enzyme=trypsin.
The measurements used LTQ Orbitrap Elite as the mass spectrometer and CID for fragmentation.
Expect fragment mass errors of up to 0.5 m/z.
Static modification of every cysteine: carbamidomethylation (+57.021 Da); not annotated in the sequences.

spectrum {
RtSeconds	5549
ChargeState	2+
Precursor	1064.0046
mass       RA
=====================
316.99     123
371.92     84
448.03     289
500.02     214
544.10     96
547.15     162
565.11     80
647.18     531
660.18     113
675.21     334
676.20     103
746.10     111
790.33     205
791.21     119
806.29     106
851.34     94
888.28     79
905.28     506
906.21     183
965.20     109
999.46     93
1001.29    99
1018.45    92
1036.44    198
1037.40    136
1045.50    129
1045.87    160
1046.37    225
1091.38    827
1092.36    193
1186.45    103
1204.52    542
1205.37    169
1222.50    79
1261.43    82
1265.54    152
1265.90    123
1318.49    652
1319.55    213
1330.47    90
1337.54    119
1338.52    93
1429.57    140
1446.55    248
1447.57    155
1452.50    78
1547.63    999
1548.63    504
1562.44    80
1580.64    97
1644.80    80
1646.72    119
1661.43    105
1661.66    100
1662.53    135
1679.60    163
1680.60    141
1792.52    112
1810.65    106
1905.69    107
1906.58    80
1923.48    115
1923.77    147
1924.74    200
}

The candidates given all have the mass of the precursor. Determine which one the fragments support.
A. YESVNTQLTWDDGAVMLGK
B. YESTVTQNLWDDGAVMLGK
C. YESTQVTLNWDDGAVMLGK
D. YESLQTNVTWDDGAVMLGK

B, sequence YESTVTQNLWDDGAVMLGK. Count the b and y ions that match: 15 for A, 21 for B, 19 for C and 15 for D.

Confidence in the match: near certain
Labelled peaks: {"316.99": "y3", "448.03": "y4", "547.15": "y5", "675.21": "y7", "790.33": "y8", "905.28": "y9", "1091.38": "y10", "1204.52": "y11", "1318.49": "y12", "660.18": "y12^2", "1446.55": "y13", "1547.63": "y14", "1646.72": "y15", "1036.44": "b9", "1222.50": "b10", "1337.54": "b11", "1452.50": "b12", "1580.64": "b14", "1679.60": "b15", "1810.65": "b16", "1923.77": "b17", "888.28": "y9-NH3", "1186.45": "y11-H2O", "1429.57": "y13-NH3", "1562.44": "b14-H2O", "1661.66": "b15-H2O", "1662.53": "b15-NH3", "1905.69": "b17-H2O", "676.20": "y7+i", "1037.40": "b9+i", "1092.36": "y10+i", "1319.55": "y12+i", "1338.52": "b11+i", "1447.57": "y13+i", "1548.63": "y14+i", "1680.60": "b15+i", "1906.58": "b17-H2O+i", "1924.74": "b17+i"}